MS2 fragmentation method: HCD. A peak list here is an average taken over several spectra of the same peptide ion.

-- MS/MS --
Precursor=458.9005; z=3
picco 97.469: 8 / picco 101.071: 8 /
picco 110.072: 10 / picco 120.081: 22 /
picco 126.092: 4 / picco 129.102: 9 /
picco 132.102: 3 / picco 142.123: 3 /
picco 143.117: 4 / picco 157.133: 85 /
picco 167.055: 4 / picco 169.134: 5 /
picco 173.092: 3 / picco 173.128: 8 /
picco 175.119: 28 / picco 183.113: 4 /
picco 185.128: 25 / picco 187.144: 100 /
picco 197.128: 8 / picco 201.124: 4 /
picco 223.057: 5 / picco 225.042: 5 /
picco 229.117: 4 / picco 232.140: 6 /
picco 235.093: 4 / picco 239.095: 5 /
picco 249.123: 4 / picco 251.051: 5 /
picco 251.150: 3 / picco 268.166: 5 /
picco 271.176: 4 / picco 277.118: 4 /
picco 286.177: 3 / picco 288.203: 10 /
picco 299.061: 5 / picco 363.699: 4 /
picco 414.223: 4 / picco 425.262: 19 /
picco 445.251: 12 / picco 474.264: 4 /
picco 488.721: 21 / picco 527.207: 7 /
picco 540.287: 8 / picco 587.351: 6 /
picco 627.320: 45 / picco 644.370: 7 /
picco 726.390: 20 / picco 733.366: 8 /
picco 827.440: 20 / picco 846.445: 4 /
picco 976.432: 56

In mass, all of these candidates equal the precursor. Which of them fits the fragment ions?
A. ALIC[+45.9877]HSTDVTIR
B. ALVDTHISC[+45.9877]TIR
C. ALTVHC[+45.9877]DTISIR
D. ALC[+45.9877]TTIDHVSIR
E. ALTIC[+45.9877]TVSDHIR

(E)

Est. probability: 0.99
Fragment matches: 110.072 = imm(H) | 157.133 = a2 | 173.128 = int. TV-CO | 175.119 = y1 | 183.113 = int. TV-H2O | 185.128 = b2 | 201.124 = int. TV | 223.057 = int. C[+45.9877]T-CO | 251.051 = int. C[+45.9877]T | 251.150 = int. HI | 268.166 = b3-H2O | 271.176 = y2-NH3 | 286.177 = b3 | 288.203 = y2 | 363.699 = y6++ | 414.223 = y7++ | 425.262 = y3 | 488.721 = y8++ | 540.287 = y4 | 627.320 = y5 | 726.390 = y6 | 827.440 = y7 | 976.432 = y8